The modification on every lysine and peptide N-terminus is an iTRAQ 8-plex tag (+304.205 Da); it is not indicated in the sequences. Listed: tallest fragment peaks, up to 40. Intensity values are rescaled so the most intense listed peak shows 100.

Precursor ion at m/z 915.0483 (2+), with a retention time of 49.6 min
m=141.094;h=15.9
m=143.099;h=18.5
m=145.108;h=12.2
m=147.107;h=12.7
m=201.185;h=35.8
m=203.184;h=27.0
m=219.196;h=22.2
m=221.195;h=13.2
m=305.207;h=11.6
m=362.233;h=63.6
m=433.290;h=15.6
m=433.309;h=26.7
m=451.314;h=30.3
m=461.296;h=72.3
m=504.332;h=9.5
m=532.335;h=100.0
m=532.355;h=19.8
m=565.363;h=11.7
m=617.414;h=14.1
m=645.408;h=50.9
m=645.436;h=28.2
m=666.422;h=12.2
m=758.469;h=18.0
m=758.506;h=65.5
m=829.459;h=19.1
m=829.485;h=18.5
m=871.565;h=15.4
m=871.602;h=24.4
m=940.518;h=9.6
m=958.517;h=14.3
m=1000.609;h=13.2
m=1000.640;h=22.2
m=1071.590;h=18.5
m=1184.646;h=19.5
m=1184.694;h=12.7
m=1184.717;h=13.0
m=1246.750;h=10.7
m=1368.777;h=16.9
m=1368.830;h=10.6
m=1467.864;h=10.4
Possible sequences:
1) GVAILLEYTNK - 0.99
Mods: only the fixed ones | Molecular formula: C70[13C]14H141N19[15N]2O23 | Precursor mass error: -5.4 ppm | Intensity explained: 60% | Bonds covered: 10 of 10 | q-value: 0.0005
Assignments: 532.34: b3 | 461.30: b2 | 758.51: b5 | 362.23: b1 | 451.31: y1 | 645.44: b4 | 433.31: a2 | 871.60: b6 | 1000.64: b7 | 1071.59: y6 | 829.49: y4 | 958.52: y5 | 1184.69: y7 | 666.42: y3 | 565.36: y2 | 1246.75: b9-H2O | 1368.83: y9 | 1467.86: y10 | 940.52: y5-H2O | 504.33: a3

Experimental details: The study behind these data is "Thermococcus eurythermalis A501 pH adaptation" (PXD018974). The sample analysed here came from Thermococcus eurythermalis. The proteome of the piezophilic hyperthermophilic archaeon Thermococcus eurythermalis A501 was profiled to study cross-stress adaptation. This dataset covers pH adaptation: cells grown at low pH (pH 4) or high pH (pH 9), compared with optimal conditions (85°C, pH 7, 2.3% NaCl), with four replicate cultures per condition quantified by 8-plex iTRAQ. Experimental condition: strain: A501; material: cells; medium: Thermococcales rich medium; time: mid-exponential phase; mixed conditions: pH 4, pH 7 (control), pH 9; genome: CP008887-CP008888. The digestion used trypsin. Acquired on TripleTOF 5600.